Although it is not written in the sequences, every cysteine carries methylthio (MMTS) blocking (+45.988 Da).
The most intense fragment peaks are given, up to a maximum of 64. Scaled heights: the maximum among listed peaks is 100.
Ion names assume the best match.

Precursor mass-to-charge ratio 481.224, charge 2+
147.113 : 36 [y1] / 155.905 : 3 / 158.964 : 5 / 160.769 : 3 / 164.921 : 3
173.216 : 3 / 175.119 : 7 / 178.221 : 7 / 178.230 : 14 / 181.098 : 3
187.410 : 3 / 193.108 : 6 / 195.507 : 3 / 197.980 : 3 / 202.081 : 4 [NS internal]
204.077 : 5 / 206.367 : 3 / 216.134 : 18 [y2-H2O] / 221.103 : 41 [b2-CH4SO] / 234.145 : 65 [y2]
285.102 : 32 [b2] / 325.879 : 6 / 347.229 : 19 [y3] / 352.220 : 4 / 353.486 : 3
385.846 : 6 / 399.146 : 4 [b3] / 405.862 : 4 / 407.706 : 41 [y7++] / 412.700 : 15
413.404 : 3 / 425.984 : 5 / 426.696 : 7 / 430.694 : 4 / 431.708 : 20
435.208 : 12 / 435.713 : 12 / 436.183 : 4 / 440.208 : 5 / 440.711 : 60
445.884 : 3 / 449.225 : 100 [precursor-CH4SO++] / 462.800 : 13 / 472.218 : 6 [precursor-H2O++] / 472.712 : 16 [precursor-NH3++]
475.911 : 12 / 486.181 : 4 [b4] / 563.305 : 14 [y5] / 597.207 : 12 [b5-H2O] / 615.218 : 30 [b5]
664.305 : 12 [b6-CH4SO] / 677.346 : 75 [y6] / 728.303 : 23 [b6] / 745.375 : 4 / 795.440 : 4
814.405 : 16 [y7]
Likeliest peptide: M(+15.99)HNSEISK
Conf.: 99%
Close rivals: none
Calculated mass: 960.4335 Da; Matched intensity: 67%; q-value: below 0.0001; Measured neutral mass: 960.433 Da; Residues whose order the peaks leave open: none

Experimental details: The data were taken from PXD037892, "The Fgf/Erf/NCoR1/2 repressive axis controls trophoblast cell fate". The origin of the sample is Mus musculus. Conditions of this sample: strain: TSGFP trophoblast stem cell line; material: trophoblast stem cells; genotype: Tbl1x-3xFlag overexpression; treatment: PD0325901; dose: 3 µM; extract: anti-FLAG co-immunoprecipitation of nuclear extract, on-bead digest; method: Orbitrap Fusion Lumos. The protein sample was treated with trypsin for digestion. Fragmentation: HCD.